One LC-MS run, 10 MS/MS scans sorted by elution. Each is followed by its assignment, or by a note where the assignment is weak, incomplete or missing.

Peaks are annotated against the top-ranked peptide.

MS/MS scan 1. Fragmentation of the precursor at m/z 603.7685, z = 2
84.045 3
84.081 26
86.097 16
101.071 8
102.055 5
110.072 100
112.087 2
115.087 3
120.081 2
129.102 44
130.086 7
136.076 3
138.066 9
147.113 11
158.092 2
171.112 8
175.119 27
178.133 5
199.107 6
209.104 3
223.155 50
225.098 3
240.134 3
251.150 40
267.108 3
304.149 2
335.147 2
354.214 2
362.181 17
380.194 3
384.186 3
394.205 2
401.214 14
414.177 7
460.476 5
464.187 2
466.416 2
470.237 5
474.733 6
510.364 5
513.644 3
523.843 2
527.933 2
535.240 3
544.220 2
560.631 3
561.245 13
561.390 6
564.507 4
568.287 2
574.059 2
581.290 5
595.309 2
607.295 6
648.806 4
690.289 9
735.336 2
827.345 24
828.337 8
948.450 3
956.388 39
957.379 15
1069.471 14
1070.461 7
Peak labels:
| m/z | ion |
|---|---|
| 175.119 | y1 +R |
| 401.214 | y3 +PE |
| 561.245 | y4 +C(cam) |
| 690.289 | y5 +E |
| 827.345 | y6 +H |
| 414.177 | y6(2+) |
| 956.388 | y7 +E |
| 1069.471 | y8 +L |
| 535.240 | y8(2+) |
| 251.150 | b2 +HL |
| 380.194 | b3 +E |
| 158.092 | y1-NH3 |
| 384.186 | y3-NH3 |
| 544.220 | y4-NH3 |
| 362.181 | b3-H2O |
| 223.155 | a2 |
| 267.108 | internal EH |
| 84.045 | imm(E-H2O) |
| 86.097 | imm(L/I) |
| 102.055 | imm(E) |
| 110.072 | imm(H) |
| 112.087 | imm(R-NH3) |
Sequence: HLEHEC(cam)PER (0.99)
Protein: TNF receptor-associated factor 2 (TRAF2, Q12933)
Protein positions: 151-159

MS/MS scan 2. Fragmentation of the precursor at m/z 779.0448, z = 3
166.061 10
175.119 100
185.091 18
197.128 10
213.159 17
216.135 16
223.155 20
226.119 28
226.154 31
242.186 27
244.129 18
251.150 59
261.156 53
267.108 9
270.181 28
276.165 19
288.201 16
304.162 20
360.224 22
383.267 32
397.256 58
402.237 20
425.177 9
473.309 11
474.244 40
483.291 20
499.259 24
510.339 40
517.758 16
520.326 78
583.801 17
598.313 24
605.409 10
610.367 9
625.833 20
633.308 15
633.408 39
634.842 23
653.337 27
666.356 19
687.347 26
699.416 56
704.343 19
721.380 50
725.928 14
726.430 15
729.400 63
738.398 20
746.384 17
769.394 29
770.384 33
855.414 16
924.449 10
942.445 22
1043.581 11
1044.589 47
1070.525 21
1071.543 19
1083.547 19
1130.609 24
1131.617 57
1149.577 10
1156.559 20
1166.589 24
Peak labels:
| m/z | ion |
|---|---|
| 261.156 | y2 +NK |
| 633.308 | y5 +ADW |
| 704.343 | y6 +A |
| 499.259 | b4 |
| 653.337 | b6 +PG |
| 244.129 | y2-NH3 |
| 517.758 | b11-H2O(2+) |
Sequence: RQDVPGPASSGAAAASAHAADWNK (0.60)

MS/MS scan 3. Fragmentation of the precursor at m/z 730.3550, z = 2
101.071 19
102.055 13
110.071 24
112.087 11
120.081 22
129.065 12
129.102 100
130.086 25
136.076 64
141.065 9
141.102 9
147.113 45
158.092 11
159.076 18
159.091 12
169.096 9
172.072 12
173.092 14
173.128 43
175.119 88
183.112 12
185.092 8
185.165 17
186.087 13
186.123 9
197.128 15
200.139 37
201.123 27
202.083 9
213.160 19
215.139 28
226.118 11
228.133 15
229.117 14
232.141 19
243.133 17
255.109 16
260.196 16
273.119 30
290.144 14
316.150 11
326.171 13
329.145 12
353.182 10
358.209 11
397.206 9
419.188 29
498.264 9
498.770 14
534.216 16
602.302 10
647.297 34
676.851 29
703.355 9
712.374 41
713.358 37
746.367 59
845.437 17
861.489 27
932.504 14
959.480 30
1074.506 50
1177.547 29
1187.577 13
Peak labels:
| m/z | ion |
|---|---|
| 175.119 | y1 +R |
| 290.144 | y2 +D |
| 419.188 | y3 +E |
| 534.216 | y4 +D |
| 647.297 | y5 +L |
| 746.367 | y6 +V |
| 845.437 | y7 +V |
| 959.480 | y8 +N |
| 1074.506 | y9 +D |
| 1187.577 | y10 +I |
| 159.076 | b2 +AS |
| 273.119 | b3 +N |
| 158.092 | y1-NH3 |
| 141.065 | b2-H2O |
| 255.109 | b3-H2O |
| 329.145 | internal DNV |
| 102.055 | imm(E) |
| 112.087 | imm(R-NH3) |
Sequence: ASNIDNVVLDEDR (0.99)
Protein: Transcription elongation factor SPT5 (SUPT5H, O00267)
Protein positions: 107-119

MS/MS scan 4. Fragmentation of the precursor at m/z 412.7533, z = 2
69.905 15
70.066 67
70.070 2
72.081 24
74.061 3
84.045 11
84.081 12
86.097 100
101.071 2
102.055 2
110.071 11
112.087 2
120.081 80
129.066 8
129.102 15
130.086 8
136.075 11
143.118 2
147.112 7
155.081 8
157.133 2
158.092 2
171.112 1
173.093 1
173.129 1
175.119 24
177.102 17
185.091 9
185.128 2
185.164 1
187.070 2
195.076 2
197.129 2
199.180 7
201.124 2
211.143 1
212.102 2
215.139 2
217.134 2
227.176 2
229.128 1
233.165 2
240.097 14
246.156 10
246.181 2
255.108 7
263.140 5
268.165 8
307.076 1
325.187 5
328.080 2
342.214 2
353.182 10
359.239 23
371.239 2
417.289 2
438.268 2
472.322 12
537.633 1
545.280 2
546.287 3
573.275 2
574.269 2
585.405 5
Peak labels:
| m/z | ion |
|---|---|
| 175.119 | y1 +R |
| 246.156 | y2 +A |
| 359.239 | y3 +L |
| 472.322 | y4 +I |
| 585.405 | y5 +L |
| 240.097 | b2 +(pyro)-QQ |
| 353.182 | b3 +L |
| 158.092 | y1-NH3 |
| 229.128 | y2-NH3 |
| 342.214 | y3-NH3 |
| 84.045 | a1 |
| 212.102 | a2 |
| 325.187 | a3 |
| 86.097 | imm(L/I) |
| 101.071 | imm(Q) |
| 112.087 | imm(R-NH3) |
Sequence: (pyro)-QQLILAR (0.99)
Protein: 26S proteasome non-ATPase regulatory subunit 8 (PSMD8, P48556)
Protein positions: 139-145

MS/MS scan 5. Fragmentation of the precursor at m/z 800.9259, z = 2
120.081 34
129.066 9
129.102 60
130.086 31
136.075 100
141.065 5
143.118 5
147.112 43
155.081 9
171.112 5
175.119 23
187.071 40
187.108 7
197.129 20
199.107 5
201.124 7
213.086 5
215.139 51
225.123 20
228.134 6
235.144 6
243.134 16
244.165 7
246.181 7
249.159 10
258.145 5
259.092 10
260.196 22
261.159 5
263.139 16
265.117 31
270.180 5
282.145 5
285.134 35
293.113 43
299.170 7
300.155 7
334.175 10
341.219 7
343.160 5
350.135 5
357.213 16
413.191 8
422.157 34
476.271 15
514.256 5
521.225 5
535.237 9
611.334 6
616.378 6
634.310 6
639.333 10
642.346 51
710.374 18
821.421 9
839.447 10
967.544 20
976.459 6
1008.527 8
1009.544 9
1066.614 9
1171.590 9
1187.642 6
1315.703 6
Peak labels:
| m/z | ion |
|---|---|
| 147.112 | y1 +K |
| 260.196 | y2 +I |
| 611.334 | y5 +STY |
| 839.447 | y7 +EV |
| 967.544 | y8 +K |
| 1066.614 | y9 +V |
| 293.113 | b2 +YE |
| 422.157 | b3 +E |
| 535.237 | b4 +I |
| 634.310 | b5 +V |
| 129.102 | y1-H2O |
| 130.086 | y1-NH3 |
| 265.117 | a2 |
| 357.213 | internal VKE |
| 136.075 | imm(Y) |
Sequence: YEEIVKEVSTYIK (0.99)
Likely co-fragmented peptide: ELGEYGLQAYTEVK [z=2] - b2 243.134, y2 246.181, b3 300.155, y4 476.271, y5 639.333, y6 710.374, y9 1008.527, y10 1171.590

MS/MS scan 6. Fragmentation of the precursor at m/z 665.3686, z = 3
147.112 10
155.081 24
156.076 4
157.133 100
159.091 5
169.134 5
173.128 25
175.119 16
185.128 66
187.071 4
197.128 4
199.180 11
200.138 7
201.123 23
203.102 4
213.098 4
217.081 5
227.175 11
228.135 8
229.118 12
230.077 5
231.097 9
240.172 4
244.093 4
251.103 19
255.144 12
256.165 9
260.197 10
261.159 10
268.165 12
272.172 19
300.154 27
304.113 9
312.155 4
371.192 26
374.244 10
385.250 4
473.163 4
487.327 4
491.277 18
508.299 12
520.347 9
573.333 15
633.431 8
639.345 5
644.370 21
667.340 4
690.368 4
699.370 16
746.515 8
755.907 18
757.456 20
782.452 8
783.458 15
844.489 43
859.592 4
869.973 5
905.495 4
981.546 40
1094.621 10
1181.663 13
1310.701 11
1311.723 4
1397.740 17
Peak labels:
| m/z | ion |
|---|---|
| 175.119 | y1 +R |
| 272.172 | y2 +P |
| 385.250 | y3 +L |
| 573.333 | y5 +TS |
| 644.370 | y6 +A |
| 757.456 | y7 +L |
| 844.489 | y8 +S |
| 981.546 | y9 +H |
| 491.277 | y9(2+) |
| 1094.621 | y10 +L |
| 1181.663 | y11 +S |
| 1310.701 | y12 +E |
| 1397.740 | y13 +S |
| 699.370 | y13(2+) |
| 755.907 | y14(2+) +L |
| 869.973 | y16(2+) +DI |
| 905.495 | y17(2+) +A |
| 185.128 | b2 +AL |
| 256.165 | b3 +A |
| 371.192 | b4 +D |
| 255.144 | y2-NH3 |
| 228.135 | y4-NH3(2+) |
| 690.368 | y13-H2O(2+) |
| 157.133 | a2 |
| 173.128 | internal LS-CO |
| 187.071 | internal AD |
| 199.180 | internal IL-CO |
| 201.123 | internal LS |
| 217.081 | internal SE |
| 227.175 | internal IL |
| 229.118 | internal DI |
| 300.154 | internal LAD |
| 304.113 | internal SES |
Sequence: ALADILSESLHSLATSLPR (0.99)
Protein: TELO2-interacting protein 1 homolog (TTI1, O43156)
Protein positions: 369-387

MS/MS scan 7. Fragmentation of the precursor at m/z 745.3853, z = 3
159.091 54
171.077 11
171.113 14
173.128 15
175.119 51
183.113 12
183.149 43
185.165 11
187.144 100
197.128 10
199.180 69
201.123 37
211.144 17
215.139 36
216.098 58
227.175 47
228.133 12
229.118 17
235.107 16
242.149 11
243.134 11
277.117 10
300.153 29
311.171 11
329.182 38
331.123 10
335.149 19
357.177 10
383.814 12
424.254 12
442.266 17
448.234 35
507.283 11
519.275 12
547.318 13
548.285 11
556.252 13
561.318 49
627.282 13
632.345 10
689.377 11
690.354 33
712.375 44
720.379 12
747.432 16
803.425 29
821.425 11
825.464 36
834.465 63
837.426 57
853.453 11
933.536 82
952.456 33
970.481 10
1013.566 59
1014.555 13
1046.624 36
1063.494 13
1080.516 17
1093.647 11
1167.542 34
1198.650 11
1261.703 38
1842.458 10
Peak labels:
| m/z | ion |
|---|---|
| 175.119 | y1 +R |
| 335.149 | y2 +C(cam) |
| 448.234 | y3 +L |
| 561.318 | y4 +L |
| 690.354 | y5 +E |
| 837.426 | y6 +F |
| 952.456 | y7 +D |
| 1080.516 | y8 +Q |
| 1167.542 | y9 +S |
| 215.139 | b2 +TL |
| 1063.494 | y8-NH3 |
| 197.128 | b2-H2O |
| 187.144 | a2 |
| 311.171 | internal LSQ-H2O |
| 329.182 | internal LSQ |
| 331.123 | internal SQD |
| 442.266 | internal LLSQ |
| 556.252 | internal PSWGQ |
| 159.091 | imm(W) |
Sequence: TLPSWGQALLSQDFELLC(cam)R (0.90)
Protein: Melanotransferrin (MELTF, P08582)
Protein positions: 240-258

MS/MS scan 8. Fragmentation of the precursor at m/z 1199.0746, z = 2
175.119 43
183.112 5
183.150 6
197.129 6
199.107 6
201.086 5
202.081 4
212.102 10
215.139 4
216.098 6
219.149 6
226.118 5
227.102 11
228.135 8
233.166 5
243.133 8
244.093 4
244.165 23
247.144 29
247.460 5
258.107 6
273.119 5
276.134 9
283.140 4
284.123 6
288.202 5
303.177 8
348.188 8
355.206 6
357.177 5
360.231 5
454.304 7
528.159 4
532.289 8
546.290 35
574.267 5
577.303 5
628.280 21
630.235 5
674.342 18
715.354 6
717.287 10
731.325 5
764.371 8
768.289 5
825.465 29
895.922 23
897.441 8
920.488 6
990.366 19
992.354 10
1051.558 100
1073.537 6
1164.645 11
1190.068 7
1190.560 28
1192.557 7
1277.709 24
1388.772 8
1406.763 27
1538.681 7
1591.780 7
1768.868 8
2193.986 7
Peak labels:
| m/z | ion |
|---|---|
| 175.119 | y1 +R |
| 288.202 | y2 +I |
| 825.465 | y6 |
| 1051.558 | y8 +PE |
| 1164.645 | y9 +I |
| 1277.709 | y10 +L |
| 1406.763 | y11 +E |
| 532.289 | y4-NH3 |
| 1388.772 | y11-H2O |
| 1190.068 | prec-H2O(2+) |
| 1190.560 | prec-NH3(2+) |
Sequence: DLIMDNC(cam)EELIPEYLNFIR (0.90)
Protein: Putative heat shock protein HSP 90-alpha A4 (HSP90AA4P, Q58FG1)
Protein positions: 172-190

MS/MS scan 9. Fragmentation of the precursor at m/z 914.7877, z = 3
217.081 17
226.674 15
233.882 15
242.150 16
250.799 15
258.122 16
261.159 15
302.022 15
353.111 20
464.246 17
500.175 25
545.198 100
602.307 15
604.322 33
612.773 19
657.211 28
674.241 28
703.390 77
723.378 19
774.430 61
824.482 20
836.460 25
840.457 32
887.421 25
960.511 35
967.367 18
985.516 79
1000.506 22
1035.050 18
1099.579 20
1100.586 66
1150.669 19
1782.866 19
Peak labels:
| m/z | ion |
|---|---|
| 604.322 | y5 |
| 703.390 | y6 +V |
| 774.430 | y7 +A |
| 960.511 | y8 +W |
| 985.516 | y17(2+) |
| 1035.050 | y18(2+) +V |
| 1099.579 | y19(2+) +E |
| 545.198 | b5 |
| 674.241 | b6 +E |
| 1782.866 | b16 |
| 657.211 | b6-NH3 |
| 242.150 | internal GLA |
| 258.122 | internal AW |
Sequence: (pyro)-QGDNFEVWERPLSGLAWAVAMINR (0.90)
Protein: Alpha-galactosidase A (GLA, P06280)
Protein positions: 333-356

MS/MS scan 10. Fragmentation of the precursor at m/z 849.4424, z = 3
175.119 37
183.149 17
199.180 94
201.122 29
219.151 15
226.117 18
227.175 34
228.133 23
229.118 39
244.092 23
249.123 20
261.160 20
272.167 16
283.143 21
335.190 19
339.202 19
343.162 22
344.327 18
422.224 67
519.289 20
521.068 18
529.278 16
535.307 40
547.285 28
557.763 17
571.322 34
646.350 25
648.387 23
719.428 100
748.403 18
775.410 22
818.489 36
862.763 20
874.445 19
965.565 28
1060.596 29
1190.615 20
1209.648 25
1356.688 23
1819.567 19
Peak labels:
| m/z | ion |
|---|---|
| 335.190 | y3 +STK |
| 422.224 | y4 +S |
| 535.307 | y5 +I |
| 648.387 | y6 +I |
| 719.428 | y7 +A |
| 818.489 | y8 +V |
| 965.565 | y9 +F |
| 1209.648 | y11 +ED |
| 1356.688 | y12 +F |
| 547.285 | b5 |
| 646.350 | b6 +V |
| 775.410 | b7 +E |
| 1190.615 | b11 |
| 226.117 | b2-H2O |
| 283.143 | b3-H2O |
| 529.278 | b5-H2O |
| 519.289 | a5 |
| 199.180 | internal II-CO |
| 201.122 | internal IS |
| 227.175 | internal II |
| 229.118 | internal VE |
| 249.123 | internal TF |
| 343.162 | internal EVN |
Sequence: DKGFVVEVNTTFEDFVAIISSTK (0.99)
Protein: Pre-mRNA-processing factor 40 homolog A (PRPF40A, O75400)
Protein positions: 685-707

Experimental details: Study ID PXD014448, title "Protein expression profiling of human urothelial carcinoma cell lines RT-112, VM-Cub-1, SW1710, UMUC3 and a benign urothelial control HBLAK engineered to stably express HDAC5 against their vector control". The origin of the sample is Homo sapiens. The study examines how stable lentiviral overexpression of HDAC5 changes the proteome of four urothelial carcinoma cell lines (RT112, VM-Cub-1, SW1710, UM-UC-3), each compared with its vector-only control. A benign immortalized urothelial cell line (HBLAK) with vector only was included as a non-cancerous reference. Protease: trypsin. Instrument: Q Exactive (fragmentation by HCD).